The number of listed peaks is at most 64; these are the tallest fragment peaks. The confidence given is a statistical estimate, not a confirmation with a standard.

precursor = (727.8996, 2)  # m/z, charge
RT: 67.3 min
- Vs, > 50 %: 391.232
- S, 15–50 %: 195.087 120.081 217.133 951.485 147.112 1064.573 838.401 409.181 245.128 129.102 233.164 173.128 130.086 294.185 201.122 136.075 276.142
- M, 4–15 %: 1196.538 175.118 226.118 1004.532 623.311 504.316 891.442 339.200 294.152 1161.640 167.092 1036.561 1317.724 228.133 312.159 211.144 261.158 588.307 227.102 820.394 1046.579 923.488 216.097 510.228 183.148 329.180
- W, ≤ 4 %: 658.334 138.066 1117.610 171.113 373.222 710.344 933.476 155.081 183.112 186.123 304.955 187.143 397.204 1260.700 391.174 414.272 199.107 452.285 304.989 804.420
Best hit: HGVN[Deamidated]TISQIIPFK
How sure: confident, 99%
Monoisotopic mass: 1453.7929 Da
Precursor error: -5.7 ppm
Intensity explained: 74%
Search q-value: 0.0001
Protein: Ribosomal L1 domain-containing protein 1 (Rsl1d1, Q8BVY0)
Location: 120-132
Species: Mus musculus
Observed mass: 1453.785 Da
Peak annotations: 120.081 = immonium F | 129.102 = y1-H2O | 130.086 = y1-NH3 | 147.112 = y1 | 167.092 = a2 | 173.128 = int. IS-CO | 183.112 = int. IS-H2O | 183.148 = int. IP-CO | 195.087 = b2 | 201.122 = int. IS | 211.144 = int. IP | 216.097 = int. SQ | 217.133 = int. PF-CO | 245.128 = int. PF | 276.142 = b3-H2O | 294.152 = b3 | 312.159 = b6^2 | 329.180 = int. ISQ | 373.222 = y3-H2O | 391.174 = b4-H2O | 391.232 = y3 | 409.181 = b4 | 452.285 = int. QIIP | 504.316 = y4 | 510.228 = b5 | 623.311 = b6 | 710.344 = b7 | 820.394 = b8-H2O | 838.401 = b8 | 923.488 = a9 | 933.476 = b9-H2O | 951.485 = b9 | 1064.573 = b10 | 1317.724 = y12

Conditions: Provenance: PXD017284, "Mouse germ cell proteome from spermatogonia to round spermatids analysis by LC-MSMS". This one is from Mus musculus. Conditions of this sample: material: male germ cells; fraction: fraction 4. The proteins underwent trypsin digestion. Acquisition: HCD on Q Exactive HF.